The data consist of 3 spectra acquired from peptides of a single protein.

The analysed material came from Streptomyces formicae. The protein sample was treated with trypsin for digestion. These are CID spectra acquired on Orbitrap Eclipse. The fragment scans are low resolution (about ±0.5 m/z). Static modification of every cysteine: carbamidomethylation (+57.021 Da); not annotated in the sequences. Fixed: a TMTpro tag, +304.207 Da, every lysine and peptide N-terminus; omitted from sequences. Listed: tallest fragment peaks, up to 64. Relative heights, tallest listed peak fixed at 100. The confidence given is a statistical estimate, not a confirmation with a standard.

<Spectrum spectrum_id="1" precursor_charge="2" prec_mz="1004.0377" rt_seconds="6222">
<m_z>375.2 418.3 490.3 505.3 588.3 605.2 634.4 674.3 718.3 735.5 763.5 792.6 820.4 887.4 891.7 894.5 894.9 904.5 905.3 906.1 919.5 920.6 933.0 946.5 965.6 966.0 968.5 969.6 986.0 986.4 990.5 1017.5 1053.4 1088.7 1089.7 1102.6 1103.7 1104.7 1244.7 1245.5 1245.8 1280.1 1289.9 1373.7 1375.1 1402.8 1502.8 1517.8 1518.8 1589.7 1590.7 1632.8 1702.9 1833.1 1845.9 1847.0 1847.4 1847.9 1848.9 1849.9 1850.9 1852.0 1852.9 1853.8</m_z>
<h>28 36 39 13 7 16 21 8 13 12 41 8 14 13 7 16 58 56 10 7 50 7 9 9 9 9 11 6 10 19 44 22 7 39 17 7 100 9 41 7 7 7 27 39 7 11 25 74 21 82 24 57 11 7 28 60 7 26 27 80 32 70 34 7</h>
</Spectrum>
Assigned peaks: 375.2 (y3) | 490.3 (y4) | 605.2 (y5) | 718.3 (y6) | 904.5 (y7) | 1017.5 (y8) | 1088.7 (y9) | 1244.7 (y11) | 1373.7 (y12) | 1502.8 (y13) | 1589.7 (y14) | 418.3 (b1) | 505.3 (b2) | 634.4 (b3) | 763.5 (b4) | 820.4 (b5) | 919.5 (b6) | 990.5 (b7) | 1103.7 (b8) | 1289.9 (b9) | 1402.8 (b10) | 1517.8 (b11) | 1632.8 (b12) | 1833.1 (b14) | 588.3 (y5-NH3) | 887.4 (y7-NH3) | 735.5 (a4) | 792.6 (a5) | 905.3 (y7 iso1) | 920.6 (b6 iso1) | 1089.7 (y9 iso1) | 1104.7 (b8 iso1) | 1245.5 (y11 iso1) | 1518.8 (b11 iso1) | 1590.7 (y14 iso1)
Plausible peptides:
  LSEEGVAIWLDDLSR (prob. 99%)

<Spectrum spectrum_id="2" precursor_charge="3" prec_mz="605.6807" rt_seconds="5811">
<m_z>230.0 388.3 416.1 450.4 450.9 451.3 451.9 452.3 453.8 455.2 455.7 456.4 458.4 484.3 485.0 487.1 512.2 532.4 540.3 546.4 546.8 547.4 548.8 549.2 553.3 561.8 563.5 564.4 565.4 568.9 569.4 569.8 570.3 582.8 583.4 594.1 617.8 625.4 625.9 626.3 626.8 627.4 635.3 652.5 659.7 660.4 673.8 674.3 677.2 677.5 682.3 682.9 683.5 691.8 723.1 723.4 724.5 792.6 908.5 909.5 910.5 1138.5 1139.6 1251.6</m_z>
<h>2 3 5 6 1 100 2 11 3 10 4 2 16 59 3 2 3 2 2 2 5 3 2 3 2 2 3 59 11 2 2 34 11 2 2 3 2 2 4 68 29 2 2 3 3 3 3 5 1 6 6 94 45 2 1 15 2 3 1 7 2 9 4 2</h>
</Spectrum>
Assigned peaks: 451.3 (y1) | 564.4 (y2) | 677.5 (y3) | 792.6 (y4) | 453.8 (y5++) | 546.8 (y6++) | 652.5 (b3) | 723.4 (b4) | 909.5 (b5) | 455.2 (b5++) | 1138.5 (b7) | 569.8 (b7++) | 1251.6 (b8) | 626.3 (b8++) | 660.4 (y3-NH3) | 565.4 (y2 iso1) | 724.5 (b4 iso1) | 910.5 (b5 iso1) | 1139.6 (b7 iso1)
Plausible peptides:
  FEAAWNDLLK (prob. 99%)

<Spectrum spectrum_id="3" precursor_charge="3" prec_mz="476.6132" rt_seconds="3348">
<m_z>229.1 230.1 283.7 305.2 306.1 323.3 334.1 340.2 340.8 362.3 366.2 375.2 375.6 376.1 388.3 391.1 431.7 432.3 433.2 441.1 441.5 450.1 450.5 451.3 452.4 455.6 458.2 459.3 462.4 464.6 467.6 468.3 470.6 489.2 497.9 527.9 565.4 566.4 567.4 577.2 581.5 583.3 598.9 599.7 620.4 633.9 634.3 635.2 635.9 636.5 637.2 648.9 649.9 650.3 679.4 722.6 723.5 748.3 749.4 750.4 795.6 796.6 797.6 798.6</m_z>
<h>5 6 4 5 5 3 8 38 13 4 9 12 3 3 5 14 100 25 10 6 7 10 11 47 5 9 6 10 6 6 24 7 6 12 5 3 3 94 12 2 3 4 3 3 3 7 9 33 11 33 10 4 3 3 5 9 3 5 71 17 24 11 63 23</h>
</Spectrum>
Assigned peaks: 451.3 (y1) | 566.4 (y2) | 679.4 (y3) | 340.2 (y3++) | 455.6 (y5++) | 620.4 (b3) | 749.4 (b4) | 375.2 (b4++) | 431.7 (b5++) | 489.2 (b6++) | 366.2 (b4-H2O++) | 452.4 (y1 iso1) | 567.4 (y2 iso1) | 750.4 (b4 iso1)
Plausible peptides:
  VDTEIDK (prob. 98%)

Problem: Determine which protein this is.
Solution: Transaldolase (tal, A0A291Q5R4).

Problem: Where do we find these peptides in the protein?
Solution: LSEEGVAIWLDDLSR (8-22), VDTEIDK (207-213), FEAAWNDLLK (349-358).

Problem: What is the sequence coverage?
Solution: Residue count: 32 covered of 372 total (9%).